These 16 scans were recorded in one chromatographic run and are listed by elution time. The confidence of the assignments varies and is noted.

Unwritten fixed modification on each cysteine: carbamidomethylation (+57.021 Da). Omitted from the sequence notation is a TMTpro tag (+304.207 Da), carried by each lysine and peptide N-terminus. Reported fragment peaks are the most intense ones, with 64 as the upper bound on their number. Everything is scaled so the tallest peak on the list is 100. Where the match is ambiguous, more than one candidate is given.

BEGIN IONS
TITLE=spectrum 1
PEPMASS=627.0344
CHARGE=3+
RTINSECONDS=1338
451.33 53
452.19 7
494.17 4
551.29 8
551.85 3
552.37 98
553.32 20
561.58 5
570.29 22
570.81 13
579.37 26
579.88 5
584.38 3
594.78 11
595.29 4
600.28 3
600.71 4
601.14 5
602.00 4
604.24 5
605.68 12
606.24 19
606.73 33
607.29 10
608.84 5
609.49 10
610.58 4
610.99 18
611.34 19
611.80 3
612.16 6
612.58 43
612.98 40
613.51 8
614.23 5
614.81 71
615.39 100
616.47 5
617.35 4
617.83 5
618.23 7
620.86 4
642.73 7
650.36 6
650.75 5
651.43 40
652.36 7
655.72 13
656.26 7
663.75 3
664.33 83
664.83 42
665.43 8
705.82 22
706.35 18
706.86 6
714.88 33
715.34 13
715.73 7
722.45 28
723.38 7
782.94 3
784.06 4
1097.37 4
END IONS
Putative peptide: not identified
Measured neutral mass: 1878.081 Da

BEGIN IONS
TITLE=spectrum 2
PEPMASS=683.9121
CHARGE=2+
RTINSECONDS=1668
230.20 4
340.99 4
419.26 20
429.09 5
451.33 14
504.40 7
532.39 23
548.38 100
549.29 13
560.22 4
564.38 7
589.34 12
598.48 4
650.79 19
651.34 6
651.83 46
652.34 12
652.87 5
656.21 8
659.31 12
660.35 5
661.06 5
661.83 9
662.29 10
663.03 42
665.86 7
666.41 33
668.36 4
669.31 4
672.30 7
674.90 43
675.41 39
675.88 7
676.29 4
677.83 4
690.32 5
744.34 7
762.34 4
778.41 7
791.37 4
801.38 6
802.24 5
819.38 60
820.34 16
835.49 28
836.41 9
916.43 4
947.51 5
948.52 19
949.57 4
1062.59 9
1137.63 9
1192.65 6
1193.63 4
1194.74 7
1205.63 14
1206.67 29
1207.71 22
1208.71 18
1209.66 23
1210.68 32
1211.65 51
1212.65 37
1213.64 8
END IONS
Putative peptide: NLGTEPK
Probability: 0.90
Monoisotopic mass: 1365.8113 Da; Source protein: DNA repair protein XRCC4 (XRCC4, Q13426); Position in protein: 279-285; Measured neutral mass: 1365.810 Da
Peak labels: 419.26 b1 | 451.33 y1 | 504.40 a2 | 532.39 b2 | 548.38 y2 | 549.29 y2 M+1 | 589.34 b3 | 659.31 y3-H2O | 674.90 parent-H2O++ | 690.32 b4 | 778.41 y4 | 801.38 b5-H2O | 819.38 b5 | 820.34 b5 M+1 | 835.49 y5 | 836.41 y5 M+1 | 916.43 b6 | 948.52 y6 | 949.57 y6 M+1

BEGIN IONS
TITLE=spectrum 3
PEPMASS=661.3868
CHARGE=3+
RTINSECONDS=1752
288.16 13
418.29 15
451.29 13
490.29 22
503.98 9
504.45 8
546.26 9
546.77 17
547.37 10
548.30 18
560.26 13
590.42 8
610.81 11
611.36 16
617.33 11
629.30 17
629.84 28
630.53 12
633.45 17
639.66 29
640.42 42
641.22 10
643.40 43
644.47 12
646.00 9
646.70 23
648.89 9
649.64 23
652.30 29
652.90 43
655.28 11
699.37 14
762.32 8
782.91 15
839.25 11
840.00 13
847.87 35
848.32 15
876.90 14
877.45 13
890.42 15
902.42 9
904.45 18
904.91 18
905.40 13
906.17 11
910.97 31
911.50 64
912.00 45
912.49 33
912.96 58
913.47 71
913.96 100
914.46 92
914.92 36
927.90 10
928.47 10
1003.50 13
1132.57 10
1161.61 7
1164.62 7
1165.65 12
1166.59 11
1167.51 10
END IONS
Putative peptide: LKEIQTTQQER
Probability: 0.95
Monoisotopic mass: 1981.1453 Da; Source protein: Mitotic checkpoint serine/threonine-protein kinase BUB1 beta (BUB1B, O60566); Position in protein: 453-463; Measured neutral mass: 1981.139 Da
Peak labels: 418.29 b1 | 490.29 b3++ | 546.77 b4++ | 560.26 y4 | 611.36 b5++ | 762.32 y6 | 782.91 y10++ | 840.00 b9++ | 890.42 y7 | 904.91 b10++ | 1003.50 y8 | 1132.57 y9

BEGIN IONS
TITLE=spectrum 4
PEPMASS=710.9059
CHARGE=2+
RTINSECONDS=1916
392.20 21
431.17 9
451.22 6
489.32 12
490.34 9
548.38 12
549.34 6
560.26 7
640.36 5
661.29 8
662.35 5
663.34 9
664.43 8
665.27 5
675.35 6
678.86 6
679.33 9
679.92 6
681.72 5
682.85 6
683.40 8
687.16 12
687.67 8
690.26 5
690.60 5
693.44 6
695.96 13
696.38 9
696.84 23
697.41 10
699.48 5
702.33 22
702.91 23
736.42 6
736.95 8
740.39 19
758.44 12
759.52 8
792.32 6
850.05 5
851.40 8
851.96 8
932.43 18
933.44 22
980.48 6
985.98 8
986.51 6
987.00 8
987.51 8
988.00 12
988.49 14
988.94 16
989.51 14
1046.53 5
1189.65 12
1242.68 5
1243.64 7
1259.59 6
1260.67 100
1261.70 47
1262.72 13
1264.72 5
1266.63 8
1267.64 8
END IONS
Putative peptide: unidentified
Measured neutral mass: 1419.797 Da

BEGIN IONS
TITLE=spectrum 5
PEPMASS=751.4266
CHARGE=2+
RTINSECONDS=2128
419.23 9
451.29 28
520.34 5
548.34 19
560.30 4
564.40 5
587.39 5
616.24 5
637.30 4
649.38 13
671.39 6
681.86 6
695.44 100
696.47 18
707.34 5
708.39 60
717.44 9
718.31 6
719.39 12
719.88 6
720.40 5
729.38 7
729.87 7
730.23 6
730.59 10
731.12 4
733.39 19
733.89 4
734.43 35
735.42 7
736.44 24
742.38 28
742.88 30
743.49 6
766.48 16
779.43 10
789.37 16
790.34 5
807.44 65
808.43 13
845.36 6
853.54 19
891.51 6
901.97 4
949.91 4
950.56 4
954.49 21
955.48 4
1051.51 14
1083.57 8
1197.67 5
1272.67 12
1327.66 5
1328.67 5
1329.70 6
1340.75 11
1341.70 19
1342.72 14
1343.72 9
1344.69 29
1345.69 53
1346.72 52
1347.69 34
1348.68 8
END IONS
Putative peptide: NETSAPFK
Probability: 0.90
Monoisotopic mass: 1500.8433 Da; Source protein: Bifunctional glutamate/proline--tRNA ligase (EPRS1, P07814); Position in protein: 726-733; Measured neutral mass: 1500.839 Da
Peak labels: 419.23 b1 | 451.29 y1 | 520.34 a2 | 548.34 b2 | 649.38 b3 | 695.44 y3 | 696.47 y3 M+1 | 708.39 a4 | 719.39 b4-NH3 | 736.44 b4 | 742.38 parent-H2O++ | 766.48 y4 | 779.43 a5 | 789.37 b5-H2O | 807.44 b5 | 808.43 b5 M+1 | 853.54 y5 | 954.49 y6 | 955.48 y6 M+1 | 1051.51 b7 | 1083.57 y7

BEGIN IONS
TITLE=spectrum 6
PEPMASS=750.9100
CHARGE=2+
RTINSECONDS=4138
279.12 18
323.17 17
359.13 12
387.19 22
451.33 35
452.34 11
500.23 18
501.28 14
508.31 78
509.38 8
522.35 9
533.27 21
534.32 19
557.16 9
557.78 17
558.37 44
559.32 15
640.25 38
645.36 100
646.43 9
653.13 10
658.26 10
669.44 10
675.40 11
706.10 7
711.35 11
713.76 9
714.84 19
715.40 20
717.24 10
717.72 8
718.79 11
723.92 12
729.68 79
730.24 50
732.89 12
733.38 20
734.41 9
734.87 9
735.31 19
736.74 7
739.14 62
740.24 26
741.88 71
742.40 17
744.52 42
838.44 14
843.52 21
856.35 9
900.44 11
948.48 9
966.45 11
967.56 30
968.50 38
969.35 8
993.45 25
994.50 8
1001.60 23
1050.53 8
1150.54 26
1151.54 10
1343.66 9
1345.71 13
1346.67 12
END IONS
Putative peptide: unknown
Measured neutral mass: 1499.805 Da

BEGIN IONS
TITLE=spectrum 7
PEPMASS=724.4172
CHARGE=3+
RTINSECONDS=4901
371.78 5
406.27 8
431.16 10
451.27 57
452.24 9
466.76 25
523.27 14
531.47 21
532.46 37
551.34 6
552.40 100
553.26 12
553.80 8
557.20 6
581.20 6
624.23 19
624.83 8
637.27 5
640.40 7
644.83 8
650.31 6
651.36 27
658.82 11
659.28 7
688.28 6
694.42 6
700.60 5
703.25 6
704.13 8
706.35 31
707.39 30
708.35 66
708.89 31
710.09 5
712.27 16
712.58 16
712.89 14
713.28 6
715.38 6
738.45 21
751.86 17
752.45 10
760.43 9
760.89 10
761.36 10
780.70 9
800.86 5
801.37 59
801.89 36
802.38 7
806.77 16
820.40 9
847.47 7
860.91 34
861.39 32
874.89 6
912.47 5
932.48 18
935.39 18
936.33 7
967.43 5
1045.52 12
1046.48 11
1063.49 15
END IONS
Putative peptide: VDQSILTGESVSVTK
Probability: 0.90
Monoisotopic mass: 2170.2342 Da; Source protein: Sarcoplasmic/endoplasmic reticulum calcium ATPase 3 (ATP2A3, Q93084); Position in protein: 175-189; Measured neutral mass: 2170.230 Da
Peak labels: 451.27 y1 | 452.24 y1 M+1 | 531.47 b7++ | 552.40 y2 | 553.26 y2 M+1 | 624.23 b9++ | 651.36 y3 | 658.82 b10-H2O++ | 708.35 b11-H2O++ | 738.45 y4 | 751.86 b12-H2O++ | 761.36 b12++ | 801.37 b13-H2O++ | 820.40 y5-NH3 | 847.47 b5 | 860.91 b14++

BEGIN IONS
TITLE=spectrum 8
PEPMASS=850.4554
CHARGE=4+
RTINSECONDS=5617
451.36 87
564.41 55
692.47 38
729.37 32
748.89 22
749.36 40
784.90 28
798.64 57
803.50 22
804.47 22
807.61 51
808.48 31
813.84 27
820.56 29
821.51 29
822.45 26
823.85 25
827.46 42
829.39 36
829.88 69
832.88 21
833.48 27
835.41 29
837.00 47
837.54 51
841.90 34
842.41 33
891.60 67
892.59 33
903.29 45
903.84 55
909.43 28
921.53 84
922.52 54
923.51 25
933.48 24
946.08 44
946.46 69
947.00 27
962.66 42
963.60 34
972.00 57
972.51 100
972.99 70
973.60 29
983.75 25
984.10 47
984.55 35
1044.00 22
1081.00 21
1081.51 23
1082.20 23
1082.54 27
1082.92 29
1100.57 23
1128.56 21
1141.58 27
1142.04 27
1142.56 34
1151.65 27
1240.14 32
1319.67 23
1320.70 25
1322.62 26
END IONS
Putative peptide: ECTLLPETAHPDAAFQLTHAAQQLK
Probability: 0.98
Monoisotopic mass: 3397.7950 Da; Source protein: Integrator complex subunit 14 (INTS14, Q96SY0); Position in protein: 463-487; Measured neutral mass: 3397.792 Da
Peak labels: 451.36 y1 | 564.41 y2 | 692.47 y3 | 803.50 y4-NH3 | 820.56 y4 | 835.41 b12++ | 837.00 b20+++ | 891.60 y5 | 892.59 y5 M+1 | 903.29 b22+++ | 921.53 b5 | 922.52 b5 M+1 | 946.08 b23+++ | 962.66 y6 | 972.51 y15++ | 1044.00 b16++ | 1141.58 b18-H2O++ | 1240.14 y20++ | 1319.67 b9

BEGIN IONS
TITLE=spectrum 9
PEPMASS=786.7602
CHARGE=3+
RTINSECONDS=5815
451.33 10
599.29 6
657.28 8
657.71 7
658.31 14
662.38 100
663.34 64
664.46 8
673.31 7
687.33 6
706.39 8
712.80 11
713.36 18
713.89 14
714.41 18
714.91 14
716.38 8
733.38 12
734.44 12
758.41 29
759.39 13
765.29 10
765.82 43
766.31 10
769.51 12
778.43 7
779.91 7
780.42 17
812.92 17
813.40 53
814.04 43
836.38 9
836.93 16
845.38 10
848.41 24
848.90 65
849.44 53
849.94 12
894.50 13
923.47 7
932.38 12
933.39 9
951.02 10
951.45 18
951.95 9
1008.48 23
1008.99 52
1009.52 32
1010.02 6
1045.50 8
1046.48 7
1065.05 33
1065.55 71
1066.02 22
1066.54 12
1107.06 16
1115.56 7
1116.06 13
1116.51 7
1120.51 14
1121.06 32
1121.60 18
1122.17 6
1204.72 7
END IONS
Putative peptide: unknown
Measured neutral mass: 2357.259 Da

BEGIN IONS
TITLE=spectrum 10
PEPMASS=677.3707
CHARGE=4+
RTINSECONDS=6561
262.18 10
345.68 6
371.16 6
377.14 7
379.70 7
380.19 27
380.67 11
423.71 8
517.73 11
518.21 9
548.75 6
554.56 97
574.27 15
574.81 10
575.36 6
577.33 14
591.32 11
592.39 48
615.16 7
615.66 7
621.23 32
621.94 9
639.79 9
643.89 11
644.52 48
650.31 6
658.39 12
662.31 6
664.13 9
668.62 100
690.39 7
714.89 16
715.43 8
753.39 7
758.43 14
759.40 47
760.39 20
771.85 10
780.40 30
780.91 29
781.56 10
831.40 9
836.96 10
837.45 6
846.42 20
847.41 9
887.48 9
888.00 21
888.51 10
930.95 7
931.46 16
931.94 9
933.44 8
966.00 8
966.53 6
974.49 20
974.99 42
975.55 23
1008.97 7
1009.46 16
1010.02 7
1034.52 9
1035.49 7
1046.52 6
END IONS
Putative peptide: LSAPSSLAASPDGTLYIADLGNIR
Probability: 0.90
Monoisotopic mass: 2705.4560 Da; Source protein: Teneurin-3 (TENM3, Q9P273); Position in protein: 1471-1494; Measured neutral mass: 2705.454 Da
Peak labels: 379.70 y7++ | 758.43 y7 | 759.40 y14++ | 780.40 b14++ | 836.96 b15++ | 974.99 b17++ | 1034.52 y9 | 1035.49 y9 M+1

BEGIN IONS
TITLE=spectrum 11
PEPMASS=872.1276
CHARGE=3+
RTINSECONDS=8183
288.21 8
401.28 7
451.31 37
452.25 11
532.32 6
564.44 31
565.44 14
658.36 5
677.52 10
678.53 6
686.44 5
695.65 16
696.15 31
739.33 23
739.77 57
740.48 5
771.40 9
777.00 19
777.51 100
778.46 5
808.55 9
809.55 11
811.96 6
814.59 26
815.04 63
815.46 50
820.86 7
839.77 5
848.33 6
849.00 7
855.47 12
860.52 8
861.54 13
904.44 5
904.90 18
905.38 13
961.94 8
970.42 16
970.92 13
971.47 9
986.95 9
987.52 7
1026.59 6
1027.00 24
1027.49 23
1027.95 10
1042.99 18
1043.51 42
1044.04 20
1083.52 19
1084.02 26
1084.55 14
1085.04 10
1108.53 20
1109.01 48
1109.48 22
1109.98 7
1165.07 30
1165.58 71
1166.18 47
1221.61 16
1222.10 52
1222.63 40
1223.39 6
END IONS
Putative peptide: no reliable match
Measured neutral mass: 2613.361 Da

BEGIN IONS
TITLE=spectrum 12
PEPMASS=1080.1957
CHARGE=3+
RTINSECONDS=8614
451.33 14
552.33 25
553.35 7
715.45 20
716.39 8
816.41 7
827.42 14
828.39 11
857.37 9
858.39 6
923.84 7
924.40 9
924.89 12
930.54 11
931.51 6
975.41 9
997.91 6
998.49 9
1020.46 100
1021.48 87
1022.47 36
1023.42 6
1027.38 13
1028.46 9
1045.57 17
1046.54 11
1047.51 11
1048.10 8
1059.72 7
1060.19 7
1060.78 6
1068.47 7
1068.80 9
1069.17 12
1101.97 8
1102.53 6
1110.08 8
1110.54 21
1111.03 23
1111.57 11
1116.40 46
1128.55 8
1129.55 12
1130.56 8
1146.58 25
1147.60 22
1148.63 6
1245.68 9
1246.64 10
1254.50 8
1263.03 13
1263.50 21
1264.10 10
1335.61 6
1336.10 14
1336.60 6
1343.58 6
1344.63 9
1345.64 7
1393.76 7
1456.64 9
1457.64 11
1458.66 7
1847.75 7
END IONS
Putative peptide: YEEMYPPEIGDFAFVTDNTYTK
Probability: 0.99
Monoisotopic mass: 3237.5713 Da; Source protein: G2/mitotic-specific cyclin-B1 (CCNB1, P14635); Position in protein: 258-279; Measured neutral mass: 3237.565 Da
Peak labels: 451.33 y1 | 552.33 y2 | 553.35 y2 M+1 | 715.45 y3 | 716.39 y3 M+1 | 816.41 y4 | 857.37 b4 | 858.39 b4 M+1 | 924.40 b13++ | 930.54 y5 | 931.51 y5 M+1 | 1020.46 b5 | 1045.57 y6 | 1046.54 y6 M+1 | 1110.54 y17++ | 1128.55 y7-H2O | 1129.55 y7-NH3 | 1130.56 y7-NH3 M+1 | 1146.58 y7 | 1147.60 y7 M+1 | 1245.68 y8 | 1263.03 b19++ | 1343.58 b8 | 1456.64 b9

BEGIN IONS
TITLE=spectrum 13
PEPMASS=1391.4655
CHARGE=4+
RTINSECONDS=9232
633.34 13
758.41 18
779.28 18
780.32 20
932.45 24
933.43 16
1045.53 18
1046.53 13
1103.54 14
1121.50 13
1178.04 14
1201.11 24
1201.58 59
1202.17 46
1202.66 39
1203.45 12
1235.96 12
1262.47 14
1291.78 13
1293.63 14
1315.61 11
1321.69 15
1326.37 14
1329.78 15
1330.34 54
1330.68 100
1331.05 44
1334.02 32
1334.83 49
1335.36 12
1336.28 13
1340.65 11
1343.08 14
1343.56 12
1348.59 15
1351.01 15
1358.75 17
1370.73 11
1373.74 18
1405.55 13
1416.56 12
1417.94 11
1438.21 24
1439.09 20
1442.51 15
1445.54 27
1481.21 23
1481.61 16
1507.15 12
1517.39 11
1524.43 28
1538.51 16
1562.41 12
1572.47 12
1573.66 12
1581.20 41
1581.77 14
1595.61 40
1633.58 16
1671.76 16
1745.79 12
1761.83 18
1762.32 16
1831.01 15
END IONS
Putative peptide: unidentified
Measured neutral mass: 5561.833 Da

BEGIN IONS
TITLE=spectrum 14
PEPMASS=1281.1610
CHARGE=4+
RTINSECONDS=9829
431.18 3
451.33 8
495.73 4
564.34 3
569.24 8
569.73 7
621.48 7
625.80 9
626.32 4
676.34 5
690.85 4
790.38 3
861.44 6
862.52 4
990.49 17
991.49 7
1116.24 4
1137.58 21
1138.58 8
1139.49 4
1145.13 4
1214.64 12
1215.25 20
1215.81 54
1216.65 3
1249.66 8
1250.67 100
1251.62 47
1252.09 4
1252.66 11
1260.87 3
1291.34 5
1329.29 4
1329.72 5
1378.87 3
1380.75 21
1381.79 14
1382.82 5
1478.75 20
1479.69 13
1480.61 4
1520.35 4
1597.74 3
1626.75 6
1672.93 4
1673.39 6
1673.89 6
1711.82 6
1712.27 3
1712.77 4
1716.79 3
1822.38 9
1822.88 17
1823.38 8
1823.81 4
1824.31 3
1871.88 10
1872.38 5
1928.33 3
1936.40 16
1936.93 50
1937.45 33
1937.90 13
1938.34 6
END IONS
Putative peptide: ELENAEFIPMPDSPSPLSAAFSESEKDTLPYEELQGLK
Probability: 0.90
Monoisotopic mass: 5120.6249 Da; Source protein: Serine/threonine-protein kinase Nek9 (NEK9, Q8TD19); Position in protein: 815-852; Measured neutral mass: 5120.615 Da
Peak labels: 451.33 y1 | 564.34 y2 | 621.48 y3 | 625.80 b8++ | 676.34 b3 | 690.85 y9++ | 790.38 b4 | 861.44 b5 | 990.49 b6 | 1137.58 b7 | 1138.58 b7 M+1 | 1215.25 y28+++ | 1250.67 b8 | 1251.62 b8 M+1 | 1329.72 b9-H2O | 1380.75 y9 | 1381.79 y9 M+1 | 1478.75 b10 | 1479.69 b10 M+1 | 1673.39 y25++ | 1673.89 b12-NH3 | 1822.88 y28++ | 1871.88 b29++ | 1936.93 y30++

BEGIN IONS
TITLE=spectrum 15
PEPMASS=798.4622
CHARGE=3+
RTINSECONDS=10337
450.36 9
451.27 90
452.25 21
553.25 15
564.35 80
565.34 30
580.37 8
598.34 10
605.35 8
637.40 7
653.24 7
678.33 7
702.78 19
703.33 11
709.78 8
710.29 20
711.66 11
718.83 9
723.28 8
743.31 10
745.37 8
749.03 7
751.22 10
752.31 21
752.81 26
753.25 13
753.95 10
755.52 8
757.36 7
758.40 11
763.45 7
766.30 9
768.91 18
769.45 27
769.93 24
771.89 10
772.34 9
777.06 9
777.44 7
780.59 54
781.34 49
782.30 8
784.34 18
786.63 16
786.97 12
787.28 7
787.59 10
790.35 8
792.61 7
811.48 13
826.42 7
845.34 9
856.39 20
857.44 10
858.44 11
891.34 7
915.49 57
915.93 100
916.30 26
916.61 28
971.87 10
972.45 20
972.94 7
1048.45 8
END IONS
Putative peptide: TAADDDLVADLVVNILK
Probability: 0.55
Measured neutral mass: 2392.365 Da
Peak labels: 451.27 y1 | 452.25 y1 M+1 | 553.25 b8++ | 564.35 y2 | 565.34 y2 M+1 | 637.40 b10-H2O++ | 702.78 b11++ | 751.22 y11++ | 752.31 b12++ | 792.61 parent-H2O+++ | 915.93 b15++

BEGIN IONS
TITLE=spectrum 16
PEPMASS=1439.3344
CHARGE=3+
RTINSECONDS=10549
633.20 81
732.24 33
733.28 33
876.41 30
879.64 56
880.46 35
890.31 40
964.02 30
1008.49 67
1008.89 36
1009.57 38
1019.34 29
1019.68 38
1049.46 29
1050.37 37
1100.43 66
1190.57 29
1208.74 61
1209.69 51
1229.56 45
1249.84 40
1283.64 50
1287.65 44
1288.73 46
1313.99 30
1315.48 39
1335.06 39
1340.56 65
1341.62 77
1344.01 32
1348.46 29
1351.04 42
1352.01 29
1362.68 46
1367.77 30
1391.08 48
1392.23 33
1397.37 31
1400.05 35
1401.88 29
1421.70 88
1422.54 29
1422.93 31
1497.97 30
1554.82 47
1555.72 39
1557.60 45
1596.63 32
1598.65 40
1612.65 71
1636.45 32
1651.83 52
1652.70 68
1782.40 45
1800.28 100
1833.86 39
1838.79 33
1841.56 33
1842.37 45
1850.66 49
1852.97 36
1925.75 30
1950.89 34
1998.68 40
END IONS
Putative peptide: no peptide assigned
Measured neutral mass: 4314.981 Da

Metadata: The sample is from Homo sapiens. Experimental condition: strain: Ramos; material: cells; extract: streptavidin enrichment of probe-labelled proteins (protein-directed ABPP); method: TMT multiplex, MS3, Orbitrap; multiplexed conditions: DMSO or competitors FWG-1A, FWG-1B, FWG-2A, FWG-2B (50 µM, 3 h) followed by alkyne probes FWG-3A, FWG-3B, FWG-4A, FWG-4B (10 µM, 1 h); fraction: 07. Digestion of the proteins employed trypsin. Acquired with CID fragmentation. Expect fragment mass errors of up to 0.5 m/z.